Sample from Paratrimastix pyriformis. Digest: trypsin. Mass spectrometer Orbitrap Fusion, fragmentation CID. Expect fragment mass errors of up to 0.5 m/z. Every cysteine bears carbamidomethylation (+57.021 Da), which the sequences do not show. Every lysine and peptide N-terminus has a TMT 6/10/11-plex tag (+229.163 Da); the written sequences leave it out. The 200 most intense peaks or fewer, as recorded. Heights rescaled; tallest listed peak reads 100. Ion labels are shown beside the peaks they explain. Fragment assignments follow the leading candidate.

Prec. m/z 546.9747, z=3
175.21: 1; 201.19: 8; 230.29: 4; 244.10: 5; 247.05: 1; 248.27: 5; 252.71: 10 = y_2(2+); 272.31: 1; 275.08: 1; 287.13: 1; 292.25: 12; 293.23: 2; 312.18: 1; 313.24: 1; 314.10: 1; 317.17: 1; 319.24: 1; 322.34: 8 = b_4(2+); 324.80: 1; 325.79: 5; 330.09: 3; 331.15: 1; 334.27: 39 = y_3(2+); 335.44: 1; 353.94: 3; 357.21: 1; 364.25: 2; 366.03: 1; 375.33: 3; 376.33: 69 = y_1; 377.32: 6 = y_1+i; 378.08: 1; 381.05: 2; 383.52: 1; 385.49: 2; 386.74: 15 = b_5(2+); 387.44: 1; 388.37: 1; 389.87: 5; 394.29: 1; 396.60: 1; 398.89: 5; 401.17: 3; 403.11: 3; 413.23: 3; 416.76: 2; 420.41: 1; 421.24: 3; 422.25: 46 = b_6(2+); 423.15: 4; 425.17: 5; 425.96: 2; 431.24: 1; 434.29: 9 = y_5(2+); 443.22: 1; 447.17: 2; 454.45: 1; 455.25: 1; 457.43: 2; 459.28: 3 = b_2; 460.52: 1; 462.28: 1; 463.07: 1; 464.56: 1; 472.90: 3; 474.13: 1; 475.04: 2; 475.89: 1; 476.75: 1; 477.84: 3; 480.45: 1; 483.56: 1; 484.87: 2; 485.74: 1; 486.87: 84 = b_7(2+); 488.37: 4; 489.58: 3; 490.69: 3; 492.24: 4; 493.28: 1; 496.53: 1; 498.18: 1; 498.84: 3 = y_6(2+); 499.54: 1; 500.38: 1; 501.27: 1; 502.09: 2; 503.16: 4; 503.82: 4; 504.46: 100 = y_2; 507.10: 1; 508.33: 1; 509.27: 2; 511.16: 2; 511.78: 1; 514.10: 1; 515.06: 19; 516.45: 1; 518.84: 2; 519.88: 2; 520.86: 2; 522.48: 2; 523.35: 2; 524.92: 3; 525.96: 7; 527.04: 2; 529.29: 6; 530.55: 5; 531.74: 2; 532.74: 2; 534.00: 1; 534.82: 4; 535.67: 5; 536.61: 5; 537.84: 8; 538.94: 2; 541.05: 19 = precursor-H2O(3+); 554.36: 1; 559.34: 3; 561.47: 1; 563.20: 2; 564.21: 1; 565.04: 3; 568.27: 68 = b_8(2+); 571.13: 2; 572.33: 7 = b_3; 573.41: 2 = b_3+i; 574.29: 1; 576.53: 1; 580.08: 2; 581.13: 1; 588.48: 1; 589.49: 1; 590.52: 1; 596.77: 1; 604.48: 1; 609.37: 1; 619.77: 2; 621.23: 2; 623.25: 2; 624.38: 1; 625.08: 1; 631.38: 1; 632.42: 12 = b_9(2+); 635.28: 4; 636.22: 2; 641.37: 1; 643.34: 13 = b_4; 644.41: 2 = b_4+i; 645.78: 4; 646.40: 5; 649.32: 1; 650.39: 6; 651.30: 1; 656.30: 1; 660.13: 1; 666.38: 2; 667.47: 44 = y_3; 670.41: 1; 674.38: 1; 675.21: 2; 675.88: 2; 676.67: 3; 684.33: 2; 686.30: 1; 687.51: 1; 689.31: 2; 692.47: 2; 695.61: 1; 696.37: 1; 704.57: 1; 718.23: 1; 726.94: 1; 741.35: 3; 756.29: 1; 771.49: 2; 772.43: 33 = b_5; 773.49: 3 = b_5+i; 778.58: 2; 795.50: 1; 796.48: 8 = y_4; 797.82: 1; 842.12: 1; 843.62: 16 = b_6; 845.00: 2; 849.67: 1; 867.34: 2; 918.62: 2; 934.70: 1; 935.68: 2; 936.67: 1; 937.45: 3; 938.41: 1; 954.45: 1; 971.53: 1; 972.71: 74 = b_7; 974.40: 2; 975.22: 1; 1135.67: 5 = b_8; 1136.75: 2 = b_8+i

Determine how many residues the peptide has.
Residue count: 10.

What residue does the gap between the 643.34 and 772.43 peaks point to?
The gap is 129.09, which matches glutamate (E), residue mass 129.04.

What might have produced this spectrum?
TQLAEAEYQK (almost certain)

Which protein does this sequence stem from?
C2 domain-containing protein (PAPYR_7348, A0ABQ8UD42), residues 215 to 224.

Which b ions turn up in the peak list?
b2, b3, b4, b5, b6, b7, b8 and b9.

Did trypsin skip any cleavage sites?
Missed cleavages: none.

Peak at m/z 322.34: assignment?
m/z 322.34 is due to b_4(2+), that is, the first 4 residues (TQLA), charge 2+.